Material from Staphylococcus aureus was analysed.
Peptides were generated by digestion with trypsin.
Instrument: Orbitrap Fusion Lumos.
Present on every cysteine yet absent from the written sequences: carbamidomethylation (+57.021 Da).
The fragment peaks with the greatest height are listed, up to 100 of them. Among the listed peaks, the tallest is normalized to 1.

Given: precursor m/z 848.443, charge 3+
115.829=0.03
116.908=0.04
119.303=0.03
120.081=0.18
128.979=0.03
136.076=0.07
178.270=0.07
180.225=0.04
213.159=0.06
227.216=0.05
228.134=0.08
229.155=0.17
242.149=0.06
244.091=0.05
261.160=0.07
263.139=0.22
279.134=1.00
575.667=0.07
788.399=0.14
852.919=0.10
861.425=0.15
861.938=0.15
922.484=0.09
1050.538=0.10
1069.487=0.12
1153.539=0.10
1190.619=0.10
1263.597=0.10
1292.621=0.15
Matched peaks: y2 (279.134); imm(F) (120.081); b17^2+ (861.425); b17-NH3^2+ (852.919); b9 (922.484); b2 (228.134); int IF (261.160); imm(Y) (136.076); int QI (242.149); int QD (244.091)
Match: INTTGGQIHGITQDGLDIFLGIPY
Posterior probability: 60%
Alternative assignments: none
Neutral mass: 2542.307 Da